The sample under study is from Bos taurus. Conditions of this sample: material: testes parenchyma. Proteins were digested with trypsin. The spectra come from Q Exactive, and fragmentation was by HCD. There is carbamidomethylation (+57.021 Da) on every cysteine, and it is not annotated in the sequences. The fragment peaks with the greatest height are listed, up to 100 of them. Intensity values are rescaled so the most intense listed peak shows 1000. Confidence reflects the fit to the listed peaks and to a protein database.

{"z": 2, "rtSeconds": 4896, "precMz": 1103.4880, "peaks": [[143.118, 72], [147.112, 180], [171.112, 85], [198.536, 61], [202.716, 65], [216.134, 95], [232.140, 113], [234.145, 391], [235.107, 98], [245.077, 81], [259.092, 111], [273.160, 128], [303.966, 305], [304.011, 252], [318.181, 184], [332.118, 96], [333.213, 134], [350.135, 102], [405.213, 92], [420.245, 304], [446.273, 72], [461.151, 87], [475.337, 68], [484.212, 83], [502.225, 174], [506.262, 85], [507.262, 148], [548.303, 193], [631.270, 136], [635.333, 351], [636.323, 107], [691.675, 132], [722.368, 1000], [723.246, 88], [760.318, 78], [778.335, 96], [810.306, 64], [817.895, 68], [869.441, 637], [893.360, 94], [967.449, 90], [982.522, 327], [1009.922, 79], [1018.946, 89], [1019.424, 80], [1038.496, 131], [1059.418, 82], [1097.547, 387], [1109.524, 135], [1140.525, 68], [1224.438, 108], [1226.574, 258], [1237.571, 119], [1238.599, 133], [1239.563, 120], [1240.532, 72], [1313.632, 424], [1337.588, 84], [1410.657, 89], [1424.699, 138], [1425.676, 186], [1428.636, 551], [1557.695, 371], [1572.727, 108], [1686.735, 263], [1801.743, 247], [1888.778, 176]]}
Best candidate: GLFSDEEDSEDLFSSQSVSK 0.99
Modifications: none
Mass error: +0.8 ppm
Intensity explained: 69%
Cleavages seen: 18 of 19
Source protein: WASH complex subunit 2A (WASHC2A, F1MTG3)
Protein positions: 534-553
Organism: Bos taurus
Measured neutral mass: 2204.961 Da
Peak labels: 147.112 [y1], 234.145 [y2], 333.213 [y3], 420.245 [y4], 548.303 [y5], 635.333 [y6], 722.368 [y7], 869.441 [y8], 982.522 [y9], 1097.547 [y10], 1226.574 [y11], 1313.632 [y12], 1428.636 [y13], 1557.695 [y14], 1686.735 [y15], 1801.743 [y16], 1888.778 [y17], 171.112 [b2], 318.181 [b3], 405.213 [b4], 778.335 [b7], 893.360 [b8], 1224.438 [b11], 216.134 [y2-H2O], 1410.657 [y13-H2O], 1009.922 [y18-NH3 2+], 502.225 [b5-H2O], 631.270 [b6-H2O], 760.318 [b7-H2O], 143.118 [a2], 235.107 [int(FS)], 245.077 [int(DE)], 259.092 [int(EE)], 350.135 [int(FSD)], 461.151 [int(SDEE)]